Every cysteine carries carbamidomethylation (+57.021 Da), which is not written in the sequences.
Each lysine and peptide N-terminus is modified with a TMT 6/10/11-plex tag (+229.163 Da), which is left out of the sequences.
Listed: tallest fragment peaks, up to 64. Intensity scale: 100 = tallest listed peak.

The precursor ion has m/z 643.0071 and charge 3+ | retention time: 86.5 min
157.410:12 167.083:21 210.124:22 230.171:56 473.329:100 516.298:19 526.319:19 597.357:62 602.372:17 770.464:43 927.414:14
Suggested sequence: GPAAAPGAAS[Phospho]PPAEPK (good)
Mods: phosphorylation on S10; Molecular formula: C77[13C]8H138N19[15N]2O27P; Intensity explained: 77%; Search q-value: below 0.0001; From protein: Ubiquilin-2 (Ubqln2, Q9QZM0); Organism: Mus musculus
Annotated peaks: 230.171 (whole tag), 473.329 (y2), 526.319 (b4), 597.357 (b5), 602.372 (y3), 770.464 (y5)

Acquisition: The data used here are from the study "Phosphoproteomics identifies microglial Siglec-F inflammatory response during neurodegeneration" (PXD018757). Sample: Mus musculus. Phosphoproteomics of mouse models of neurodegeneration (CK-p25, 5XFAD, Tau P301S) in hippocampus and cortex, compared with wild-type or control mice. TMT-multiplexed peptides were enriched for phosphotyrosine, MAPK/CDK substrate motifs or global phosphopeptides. Sample conditions: method: TMT labelled, phosphopeptide enrichment, LC-MS/MS. Enzyme used for proteolysis: trypsin. Fragmentation by HCD.